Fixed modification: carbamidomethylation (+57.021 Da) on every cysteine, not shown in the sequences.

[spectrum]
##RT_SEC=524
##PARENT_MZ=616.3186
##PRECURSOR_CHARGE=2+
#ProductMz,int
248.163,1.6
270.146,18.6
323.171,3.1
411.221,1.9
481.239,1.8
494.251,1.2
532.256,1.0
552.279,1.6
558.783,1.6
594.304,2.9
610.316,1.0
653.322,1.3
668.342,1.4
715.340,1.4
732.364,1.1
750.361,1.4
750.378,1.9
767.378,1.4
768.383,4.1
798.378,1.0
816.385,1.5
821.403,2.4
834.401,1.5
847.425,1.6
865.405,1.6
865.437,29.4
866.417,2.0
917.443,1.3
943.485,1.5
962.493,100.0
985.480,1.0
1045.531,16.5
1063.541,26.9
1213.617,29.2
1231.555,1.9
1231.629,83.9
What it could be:
#1 PATPPTGQAYTK [near certain, 99%]
Modified residues: none; Monoisotopic mass: 1230.6245 Da; Source protein: Outer membrane autotransporter barrel domain protein (Amuc_0687, B2UPY9); Location: 180-191; Residues whose order the peaks leave open: P1-A2, T6-G7, T11-K12
Ion assignments: y2 = 248.163 | y3 = 411.221 | y5 = 610.316 | y7 = 768.383 | y8 = 865.437 | y9 = 962.493 | y10 = 1063.541 | b3 = 270.146 | b8 = 750.378 | b9 = 821.403 | y8-18 = 847.425 | y10-18 = 1045.531 | y11-18(2+) = 558.783 | b8-18 = 732.364 | parent = 1231.629 | int(PPTGQ) = 481.239 | int(PPTGQA) = 552.279

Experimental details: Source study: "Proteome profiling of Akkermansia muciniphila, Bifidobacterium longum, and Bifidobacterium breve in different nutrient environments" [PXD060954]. The biological source of the sample is Akkermansia muciniphila ATCC BAA-835. Conditions of this sample: strain: ATCC BAA-835; treatment: monoculture; medium: BHI base medium; material: cell pellet; time: 24 h. Proteins were digested with trypsin. MS/MS acquired on timsTOF Pro.